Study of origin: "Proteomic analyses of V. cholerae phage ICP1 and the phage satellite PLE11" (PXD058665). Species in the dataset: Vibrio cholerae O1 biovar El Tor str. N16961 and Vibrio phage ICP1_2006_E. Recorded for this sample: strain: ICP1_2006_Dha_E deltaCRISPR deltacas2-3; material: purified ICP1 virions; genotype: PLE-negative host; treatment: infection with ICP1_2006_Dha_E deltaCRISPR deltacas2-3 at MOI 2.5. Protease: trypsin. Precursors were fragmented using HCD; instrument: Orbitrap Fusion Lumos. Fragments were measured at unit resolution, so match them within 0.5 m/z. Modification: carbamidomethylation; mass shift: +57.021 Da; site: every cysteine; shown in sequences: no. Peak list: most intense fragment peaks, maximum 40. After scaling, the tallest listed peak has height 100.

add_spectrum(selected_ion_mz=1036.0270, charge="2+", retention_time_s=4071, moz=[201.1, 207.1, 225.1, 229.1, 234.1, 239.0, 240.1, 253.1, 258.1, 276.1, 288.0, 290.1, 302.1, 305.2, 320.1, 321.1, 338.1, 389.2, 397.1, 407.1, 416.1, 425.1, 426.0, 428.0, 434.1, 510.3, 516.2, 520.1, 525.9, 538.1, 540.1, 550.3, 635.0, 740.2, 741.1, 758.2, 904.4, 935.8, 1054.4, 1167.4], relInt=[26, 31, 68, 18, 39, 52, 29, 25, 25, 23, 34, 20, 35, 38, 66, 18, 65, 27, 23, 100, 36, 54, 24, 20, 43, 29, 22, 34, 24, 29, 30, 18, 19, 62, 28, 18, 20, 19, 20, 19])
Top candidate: LSHSISN[Deamidated]LSNIQENVEASK, very likely / LSHSISNLSN[Deamidated]IQENVEASK, long shot
The peaks do not settle the modification site.
Calculated monoisotopic mass: 2070.0229 Da; Share of listed intensity explained: 57%; Bond coverage: 10 of 18; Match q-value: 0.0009; Neutral mass: 2070.039 Da
Explained peaks (best match):
| m/z | ion |
|---|---|
| 407.1 | b4-H2O+ |
| 320.1 | b3-H2O+ |
| 338.1 | b3+ |
| 740.2 | b7+ |
| 425.1 | b4+ |
| 434.1 | y4+ |
| 234.1 | y2+ |
| 305.2 | y3+ |
| 520.1 | b5-H2O+ |
| 510.3 | a5+ |
| 538.1 | b5+ |
| 741.1 | b7+ isotope |
| 201.1 | b2+ |
| 397.1 | a4+ |
| 516.2 | y5-NH3+ |
| 1054.4 | b10+ |
| 904.4 | y8+ |
| 935.8 | y17++ |
| 1167.4 | b11+ |
| 758.2 | y7-H2O+ or y14-H2O++ |